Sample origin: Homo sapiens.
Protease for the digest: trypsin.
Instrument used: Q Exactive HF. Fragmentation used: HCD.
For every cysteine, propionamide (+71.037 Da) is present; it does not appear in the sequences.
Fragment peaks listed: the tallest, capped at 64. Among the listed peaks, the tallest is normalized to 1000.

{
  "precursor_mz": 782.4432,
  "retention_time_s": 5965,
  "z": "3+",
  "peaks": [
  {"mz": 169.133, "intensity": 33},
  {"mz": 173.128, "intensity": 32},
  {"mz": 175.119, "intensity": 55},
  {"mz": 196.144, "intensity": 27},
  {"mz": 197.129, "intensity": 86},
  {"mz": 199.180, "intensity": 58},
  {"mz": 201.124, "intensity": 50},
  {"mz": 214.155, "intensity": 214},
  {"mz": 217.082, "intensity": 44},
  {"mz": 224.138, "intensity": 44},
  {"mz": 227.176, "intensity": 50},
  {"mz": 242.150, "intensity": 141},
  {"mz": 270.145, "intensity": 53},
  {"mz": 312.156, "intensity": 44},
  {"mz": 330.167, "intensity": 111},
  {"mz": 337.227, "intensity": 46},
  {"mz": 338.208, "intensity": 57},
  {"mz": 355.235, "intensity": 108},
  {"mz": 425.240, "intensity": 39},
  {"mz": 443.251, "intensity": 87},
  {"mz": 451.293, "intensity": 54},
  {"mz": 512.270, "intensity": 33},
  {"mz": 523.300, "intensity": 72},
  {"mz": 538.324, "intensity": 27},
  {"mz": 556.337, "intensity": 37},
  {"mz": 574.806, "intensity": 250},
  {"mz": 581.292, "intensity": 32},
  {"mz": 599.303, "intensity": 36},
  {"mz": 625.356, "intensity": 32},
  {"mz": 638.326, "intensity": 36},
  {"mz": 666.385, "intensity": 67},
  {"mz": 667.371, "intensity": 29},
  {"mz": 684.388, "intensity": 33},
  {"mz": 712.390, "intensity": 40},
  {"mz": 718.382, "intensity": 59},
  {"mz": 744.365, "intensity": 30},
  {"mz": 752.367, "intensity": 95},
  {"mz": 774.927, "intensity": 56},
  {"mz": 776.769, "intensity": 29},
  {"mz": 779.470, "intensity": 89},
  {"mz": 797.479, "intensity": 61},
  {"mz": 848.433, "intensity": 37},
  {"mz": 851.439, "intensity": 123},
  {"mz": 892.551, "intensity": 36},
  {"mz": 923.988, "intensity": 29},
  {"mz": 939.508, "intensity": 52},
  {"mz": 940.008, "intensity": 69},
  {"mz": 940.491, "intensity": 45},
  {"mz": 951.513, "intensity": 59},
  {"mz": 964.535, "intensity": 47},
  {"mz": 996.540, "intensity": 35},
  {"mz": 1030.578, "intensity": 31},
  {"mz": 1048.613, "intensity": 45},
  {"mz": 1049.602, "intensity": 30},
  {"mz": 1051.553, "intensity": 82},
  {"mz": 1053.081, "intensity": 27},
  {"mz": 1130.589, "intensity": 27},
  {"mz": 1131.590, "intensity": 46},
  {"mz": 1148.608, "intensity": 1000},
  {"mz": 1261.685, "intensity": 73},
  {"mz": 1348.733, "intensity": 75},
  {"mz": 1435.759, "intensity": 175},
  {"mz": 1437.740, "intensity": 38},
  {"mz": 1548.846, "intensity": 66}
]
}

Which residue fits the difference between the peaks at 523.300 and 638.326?
Observed 115.026, residue mass 115.027, matched to aspartate (D).

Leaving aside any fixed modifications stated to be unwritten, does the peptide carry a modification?
None.

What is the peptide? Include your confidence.
QIIISEIISSLPSIVNDKYGR - 0.99

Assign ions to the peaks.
[(1148.61, "y10"), (574.81, "y10(2+)"), (214.16, "a2"), (1435.76, "y13"), (242.15, "b2"), (851.44, "y7"), (330.17, "int(ISE)"), (355.24, "b3"), (752.37, "y6"), (779.47, "b7-H2O"), (443.25, "int(IISE)"), (1051.55, "y9"), (1348.73, "y12"), (1261.69, "y11"), (523.30, "y4"), (940.01, "y17(2+)+i"), (666.39, "b6-H2O"), (1548.85, "y14"), (797.48, "b7"), (718.38, "y13(2+)"), (199.18, "int(II-CO)"), (338.21, "b3-NH3"), (774.93, "y14(2+)"), (175.12, "y1"), (451.29, "b4-NH3"), (939.51, "y17(2+)"), (227.18, "int(II)"), (201.12, "int(IS)"), (1131.59, "y10-NH3"), (337.23, "b3-H2O"), (217.08, "int(SE)"), (224.14, "b2-H2O"), (312.16, "int(ISE-H2O)"), (892.55, "b8-H2O"), (638.33, "y5"), (684.39, "b6"), (173.13, "int(IS-CO)"), (776.77, "precursor-NH3(3+)"), (667.37, "b6-NH3"), (1130.59, "y10-H2O"), (538.32, "b5-NH3")]

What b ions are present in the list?
b2, b3, b6 and b7.

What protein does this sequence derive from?
Pumilio homolog 3 (PUM3, Q15397), residues 419 to 439.